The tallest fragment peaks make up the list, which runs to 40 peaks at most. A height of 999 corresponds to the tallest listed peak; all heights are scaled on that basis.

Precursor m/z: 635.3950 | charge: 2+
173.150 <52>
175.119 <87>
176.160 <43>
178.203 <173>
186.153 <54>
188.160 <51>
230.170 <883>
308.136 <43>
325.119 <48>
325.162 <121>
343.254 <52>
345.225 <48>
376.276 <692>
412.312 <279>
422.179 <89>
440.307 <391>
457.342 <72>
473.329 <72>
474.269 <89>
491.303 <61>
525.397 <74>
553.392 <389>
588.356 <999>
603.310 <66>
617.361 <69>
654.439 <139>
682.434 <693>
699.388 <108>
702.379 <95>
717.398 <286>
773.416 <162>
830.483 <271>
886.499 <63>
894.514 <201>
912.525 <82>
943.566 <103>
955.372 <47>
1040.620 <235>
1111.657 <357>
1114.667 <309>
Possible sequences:
#1 (tmt)-PILEPDK(tmt) (confident)
Modified residues: a TMT 6/10/11-plex tag on the N-terminus and a TMT 6/10/11-plex tag on K7
Molecular formula: C53[13C]8H102N10[15N]2O16
Calculated monoisotopic mass: 1268.7746 Da
Backbone bonds with an ion: 6 of 6
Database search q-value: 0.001
Protein: Hypoxia up-regulated protein 1 (Hyou1, Q9JKR6)
Location: 953-959
Species: Mus musculus
Order not fixed by the main ion series: none
Labelled peaks: 376.276 y1, 491.303 y2, 588.356 y3, 717.398 y4, 830.483 y5, 943.566 y6, 440.307 b2, 553.392 b3, 682.434 b4, 894.514 b6, 699.388 y4-H2O, 412.312 a2, 525.397 a3, 654.439 a4, 230.170 cleaved tag

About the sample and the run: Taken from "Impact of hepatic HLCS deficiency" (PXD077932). Biological source: Mus musculus. Sample conditions: run type: fraction series; material: liver; genotype: Hlcs floxed; time: 24 h fasted; tmt mix: eGFP-injected control and iCre-injected Hlcs liver knockout; fraction: 4. Digestion was done with trypsin. Instrument: Orbitrap Fusion Lumos (fragmentation by HCD).